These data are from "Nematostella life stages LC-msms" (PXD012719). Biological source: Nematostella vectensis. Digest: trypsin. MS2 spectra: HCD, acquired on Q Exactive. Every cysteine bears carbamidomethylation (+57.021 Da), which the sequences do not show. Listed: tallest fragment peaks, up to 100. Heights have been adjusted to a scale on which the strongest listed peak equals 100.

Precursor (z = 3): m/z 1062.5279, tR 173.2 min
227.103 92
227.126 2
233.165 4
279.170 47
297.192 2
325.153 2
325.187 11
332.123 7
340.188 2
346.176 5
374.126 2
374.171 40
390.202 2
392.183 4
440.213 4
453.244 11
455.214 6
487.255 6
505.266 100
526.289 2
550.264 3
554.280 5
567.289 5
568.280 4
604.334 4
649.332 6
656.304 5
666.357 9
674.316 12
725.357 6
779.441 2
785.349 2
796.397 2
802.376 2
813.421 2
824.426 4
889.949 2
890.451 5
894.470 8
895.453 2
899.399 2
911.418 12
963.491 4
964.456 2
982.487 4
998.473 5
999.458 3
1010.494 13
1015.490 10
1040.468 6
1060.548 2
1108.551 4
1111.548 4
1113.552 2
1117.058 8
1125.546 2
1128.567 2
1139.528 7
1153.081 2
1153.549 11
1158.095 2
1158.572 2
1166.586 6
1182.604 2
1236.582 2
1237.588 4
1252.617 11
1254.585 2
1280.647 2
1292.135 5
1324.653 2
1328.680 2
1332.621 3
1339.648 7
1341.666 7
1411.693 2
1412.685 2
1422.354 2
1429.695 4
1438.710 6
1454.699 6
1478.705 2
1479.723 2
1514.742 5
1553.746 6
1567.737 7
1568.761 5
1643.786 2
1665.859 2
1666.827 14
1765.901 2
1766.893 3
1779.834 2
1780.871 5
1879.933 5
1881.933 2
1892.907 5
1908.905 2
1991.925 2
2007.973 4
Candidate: DSFPNIQNVLDSVLEGENRPIEDVPEFI
Confidence: very likely
Elemental formula: C141H217N35O49 | Precursor mass error: +1.7 ppm | Intensity explained: 45% | Backbone bonds with an ion: 11 of 27 | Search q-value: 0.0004 | From protein: Glycogenin-1 (NEMVEDRAFT_v1g128989, A7SRP7) | Species: Nematostella vectensis | Residues the ladder does not order: D1-I6, N8-V9, D11-V13, G16-E17, N18-D23, P25-E26, F27-I28
Fragment annotation: 279.170 is y2 | 505.266 is y4 | 604.334 is y5 | 1328.680 is y11 | 1514.742 is y13 | 1643.786 is y14 | 674.316 is b6 | 802.376 is b7 | 1015.490 is b9 | 1128.567 is b10 | 1429.695 is b13 | 390.202 is y3-H2O | 487.255 is y4-H2O | 963.491 is y17-NH3++ | 332.123 is b3-H2O | 656.304 is b6-H2O | 785.349 is b7-NH3 | 899.399 is b8-NH3 | 1111.548 is b10-NH3 | 1411.693 is b13-H2O | 1412.685 is b13-NH3 | 325.187 is int(PNI) | 340.188 is int(PIE) | 374.171 is int(PEF) | 453.244 is int(PNIQ) | 455.214 is int(PIED) | 554.280 is int(PIEDV) | 567.289 is int(PNIQN) | 666.357 is int(PNIQNV)